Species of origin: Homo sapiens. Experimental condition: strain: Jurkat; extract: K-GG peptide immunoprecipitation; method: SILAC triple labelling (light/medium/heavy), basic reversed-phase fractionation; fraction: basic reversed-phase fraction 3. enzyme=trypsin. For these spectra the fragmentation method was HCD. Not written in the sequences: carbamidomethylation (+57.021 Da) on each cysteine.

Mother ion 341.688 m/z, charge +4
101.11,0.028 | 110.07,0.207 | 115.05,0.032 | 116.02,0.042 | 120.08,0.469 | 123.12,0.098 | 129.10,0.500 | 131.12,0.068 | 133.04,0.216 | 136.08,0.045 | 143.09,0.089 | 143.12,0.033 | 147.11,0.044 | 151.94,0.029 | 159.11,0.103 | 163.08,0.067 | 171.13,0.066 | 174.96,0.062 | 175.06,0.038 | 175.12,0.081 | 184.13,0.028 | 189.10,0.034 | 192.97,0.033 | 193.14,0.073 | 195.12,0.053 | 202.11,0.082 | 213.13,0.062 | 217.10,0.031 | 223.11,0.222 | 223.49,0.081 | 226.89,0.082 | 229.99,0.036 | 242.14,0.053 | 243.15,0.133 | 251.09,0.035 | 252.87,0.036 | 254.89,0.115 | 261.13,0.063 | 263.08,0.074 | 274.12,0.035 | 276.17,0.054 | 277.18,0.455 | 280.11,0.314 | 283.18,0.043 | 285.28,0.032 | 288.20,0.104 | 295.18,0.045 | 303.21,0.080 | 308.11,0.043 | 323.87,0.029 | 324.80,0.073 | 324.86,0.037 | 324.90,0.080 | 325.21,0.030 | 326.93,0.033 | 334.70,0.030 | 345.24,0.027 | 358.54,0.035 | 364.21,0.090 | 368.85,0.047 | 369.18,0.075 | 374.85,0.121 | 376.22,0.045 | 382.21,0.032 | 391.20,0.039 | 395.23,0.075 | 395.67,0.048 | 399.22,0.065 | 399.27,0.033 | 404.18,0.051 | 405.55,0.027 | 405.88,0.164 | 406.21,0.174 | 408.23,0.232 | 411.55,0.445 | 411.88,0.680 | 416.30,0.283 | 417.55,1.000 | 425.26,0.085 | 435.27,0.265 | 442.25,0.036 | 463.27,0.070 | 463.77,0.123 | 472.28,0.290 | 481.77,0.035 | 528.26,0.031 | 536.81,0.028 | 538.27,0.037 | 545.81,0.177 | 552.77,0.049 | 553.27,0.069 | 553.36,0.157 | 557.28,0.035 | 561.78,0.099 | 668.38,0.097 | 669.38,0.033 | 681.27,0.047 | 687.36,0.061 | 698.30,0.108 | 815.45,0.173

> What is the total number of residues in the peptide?
10 residues long.

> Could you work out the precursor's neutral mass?
Subtract 1.00728 from the m/z and multiply the result by 4: 1362.723 Da.

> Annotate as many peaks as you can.
147.11 = y1; 303.21 = y2; 416.30 = y3; 553.36 = y4; 277.18 = y4++; 668.38 = y5; 334.70 = y5++; 815.45 = y6; 408.23 = y6++; 472.28 = y7++; 545.81 = y8++; 364.21 = y8+++; 417.55 = y9+++; 274.12 = b2; 129.10 = y1-H2O; 399.27 = y3-NH3; 399.22 = y6-H2O++; 463.27 = y7-H2O++; 463.77 = y7-NH3++; 536.81 = y8-H2O++; 391.20 = int. KFD; 528.26 = int. KFDH; 538.27 = int. FKFD; 101.11 = immonium K; 110.07 = immonium H; 120.08 = immonium F; 133.04 = immonium C(cam)

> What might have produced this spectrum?
ICFKFDHLRK - confident